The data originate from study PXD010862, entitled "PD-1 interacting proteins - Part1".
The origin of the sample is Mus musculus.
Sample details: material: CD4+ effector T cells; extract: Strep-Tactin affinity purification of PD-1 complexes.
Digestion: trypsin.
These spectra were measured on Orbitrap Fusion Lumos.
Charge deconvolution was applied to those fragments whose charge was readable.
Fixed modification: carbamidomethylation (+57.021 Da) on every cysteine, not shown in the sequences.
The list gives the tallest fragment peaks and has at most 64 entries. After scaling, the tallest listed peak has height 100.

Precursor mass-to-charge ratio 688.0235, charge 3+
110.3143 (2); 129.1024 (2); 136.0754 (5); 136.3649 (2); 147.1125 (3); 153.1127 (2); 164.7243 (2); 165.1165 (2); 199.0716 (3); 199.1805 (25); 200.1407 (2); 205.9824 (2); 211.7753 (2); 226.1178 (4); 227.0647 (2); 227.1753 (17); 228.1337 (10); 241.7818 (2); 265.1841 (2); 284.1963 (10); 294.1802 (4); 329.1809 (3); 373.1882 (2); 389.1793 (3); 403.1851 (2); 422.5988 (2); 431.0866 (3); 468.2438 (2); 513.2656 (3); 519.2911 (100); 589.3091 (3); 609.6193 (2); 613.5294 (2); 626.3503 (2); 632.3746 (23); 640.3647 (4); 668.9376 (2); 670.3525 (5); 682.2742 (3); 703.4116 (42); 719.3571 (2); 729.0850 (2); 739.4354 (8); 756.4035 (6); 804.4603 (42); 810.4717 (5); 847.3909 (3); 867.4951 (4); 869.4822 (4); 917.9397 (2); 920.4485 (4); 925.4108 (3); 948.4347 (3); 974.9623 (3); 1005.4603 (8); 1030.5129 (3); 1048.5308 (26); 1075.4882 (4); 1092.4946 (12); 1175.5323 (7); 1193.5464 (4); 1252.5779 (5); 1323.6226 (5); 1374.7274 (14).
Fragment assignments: 519.29 y5, 804.46 y8, 703.41 y7, 1048.53 y10, 199.18 a2, 632.37 y6, 227.18 b2, 284.20 b3, 228.13 QV internal, 739.44 b7, 810.47 b8, 1323.62 y13, 1252.58 y12, 867.50 b9, 640.36 b6, 294.18 y2, 226.12 PGA internal, 147.11 y1, 1030.51 y10-H2O, 373.19 PGAF internal, 200.14 QV-CO internal, 129.10 y1-H2O
Peptide matches:
1) IIGLDQVAGM[Oxidation]S[Formyl]ETALPGAFK, probable, 85%
2) none of these, outside chance, 15%
Modifications: oxidation on M10 and formylation on S11 | Molecular formula: C91H148N22O30S | Mass error: +1.7 ppm | Share of listed intensity explained: 70% | Source protein: Myosin-9 (Myh9, Q8VDD5) | Position in protein: 618-637